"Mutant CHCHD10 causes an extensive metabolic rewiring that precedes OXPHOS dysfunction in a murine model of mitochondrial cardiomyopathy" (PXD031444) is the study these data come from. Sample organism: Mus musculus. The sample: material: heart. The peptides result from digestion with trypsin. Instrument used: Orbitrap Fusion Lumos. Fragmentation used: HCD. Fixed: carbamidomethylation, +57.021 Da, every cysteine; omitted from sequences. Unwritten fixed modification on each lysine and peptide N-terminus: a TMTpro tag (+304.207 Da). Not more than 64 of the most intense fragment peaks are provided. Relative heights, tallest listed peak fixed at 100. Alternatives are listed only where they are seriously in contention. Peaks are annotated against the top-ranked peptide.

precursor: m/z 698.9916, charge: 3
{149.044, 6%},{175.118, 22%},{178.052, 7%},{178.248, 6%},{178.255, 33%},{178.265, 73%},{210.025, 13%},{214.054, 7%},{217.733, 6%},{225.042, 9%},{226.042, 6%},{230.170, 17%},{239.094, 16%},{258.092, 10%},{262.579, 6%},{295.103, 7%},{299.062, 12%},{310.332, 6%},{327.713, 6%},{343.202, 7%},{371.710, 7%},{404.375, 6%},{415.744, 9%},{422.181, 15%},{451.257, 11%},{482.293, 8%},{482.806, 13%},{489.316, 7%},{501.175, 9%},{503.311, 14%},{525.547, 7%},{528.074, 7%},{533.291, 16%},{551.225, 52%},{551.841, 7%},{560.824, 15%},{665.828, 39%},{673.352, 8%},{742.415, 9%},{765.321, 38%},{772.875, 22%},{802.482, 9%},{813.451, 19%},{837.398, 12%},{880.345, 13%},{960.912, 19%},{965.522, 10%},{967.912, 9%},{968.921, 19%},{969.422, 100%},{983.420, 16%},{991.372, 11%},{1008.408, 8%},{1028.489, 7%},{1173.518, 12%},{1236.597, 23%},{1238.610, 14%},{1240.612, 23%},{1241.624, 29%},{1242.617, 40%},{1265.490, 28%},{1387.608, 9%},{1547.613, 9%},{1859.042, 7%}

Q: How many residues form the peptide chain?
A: 16 residues in total.

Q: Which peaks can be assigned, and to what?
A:
mz,ion
175.118,y1 +R
422.181,y3 +CS
551.225,y4 +E
765.321,y6 +VD
880.345,y7 +D
1008.408,y8 +Q
1265.490,y10 +PC
1547.613,y14
415.744,b6++
665.828,b10++
772.875,b12++ +VD
837.398,b13++ +E
991.372,y8-NH3
343.202,b4-NH3++
742.415,b5-NH3
371.710,b5-NH3++
813.451,b6-NH3
501.175,internal PCQD

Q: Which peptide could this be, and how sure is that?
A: SRGPGAPCQDVDECSR
Confidence: firm
Alternative assignments: nothing close

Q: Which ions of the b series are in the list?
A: b6, b10, b12 and b13.

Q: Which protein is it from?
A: Latent-transforming growth factor beta-binding protein 4 (Ltbp4, Q8K4G1), residues 786 to 801.

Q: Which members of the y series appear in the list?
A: y1, y3, y4, y6, y7, y8, y10 and y14.

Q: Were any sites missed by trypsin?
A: Missed cleavages: 1; C-terminal to R2.